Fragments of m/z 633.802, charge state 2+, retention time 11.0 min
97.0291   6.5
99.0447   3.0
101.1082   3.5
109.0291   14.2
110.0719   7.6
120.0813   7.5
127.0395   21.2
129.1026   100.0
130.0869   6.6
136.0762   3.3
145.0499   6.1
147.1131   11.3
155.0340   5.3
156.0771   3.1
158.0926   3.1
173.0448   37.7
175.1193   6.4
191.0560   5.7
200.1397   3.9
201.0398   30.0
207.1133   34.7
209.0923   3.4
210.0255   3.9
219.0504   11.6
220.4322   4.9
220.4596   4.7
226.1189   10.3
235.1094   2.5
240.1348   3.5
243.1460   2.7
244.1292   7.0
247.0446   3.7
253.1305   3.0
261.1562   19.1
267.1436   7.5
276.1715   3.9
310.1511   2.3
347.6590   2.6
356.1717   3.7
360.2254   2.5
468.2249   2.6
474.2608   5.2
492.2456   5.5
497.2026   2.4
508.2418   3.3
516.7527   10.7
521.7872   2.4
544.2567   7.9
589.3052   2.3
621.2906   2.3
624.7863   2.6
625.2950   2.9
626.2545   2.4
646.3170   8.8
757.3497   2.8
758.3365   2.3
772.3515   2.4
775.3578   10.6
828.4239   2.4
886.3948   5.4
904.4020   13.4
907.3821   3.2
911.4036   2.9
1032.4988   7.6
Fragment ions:
- y1+, 147.1131
- y2+, 261.1562
- y3+, 360.2254
- y6+, 646.3170
- y7+, 775.3578
- y8+, 904.4020
- y9+, 1032.4988
- y9++, 516.7527
- b2+, 235.1094
- b4+, 492.2456
- b5+, 621.2906
- b8+, 907.3821
- y1-H2O+, 129.1026
- y1-NH3+, 130.0869
- y2-H2O+, 243.1460
- y2-NH3+, 244.1292
- y7-H2O+, 757.3497
- y7-NH3+, 758.3365
- y8-H2O+, 886.3948
- y9-NH3++, 508.2418
- a2+, 207.1133
- p-NH3++, 625.2950
- Imm-K, 101.1082
- Imm-F, 120.0813
Plausible peptides:
1) SFKEEGDNVNK, 0.99
Mods: none | Monoisotopic mass: 1265.5888 Da | Share of listed intensity explained: 51% | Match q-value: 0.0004 | From protein: Rhoptry protein (PF3D7_1229300, Q8I5C6) | Position in protein: 183-193 | Taxon: Plasmodium falciparum

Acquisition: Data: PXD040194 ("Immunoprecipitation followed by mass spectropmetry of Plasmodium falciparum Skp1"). Material from Plasmodium falciparum 3D7 was analysed. Proteins were digested with trypsin. Data were collected with HCD fragmentation on Q Exactive HF.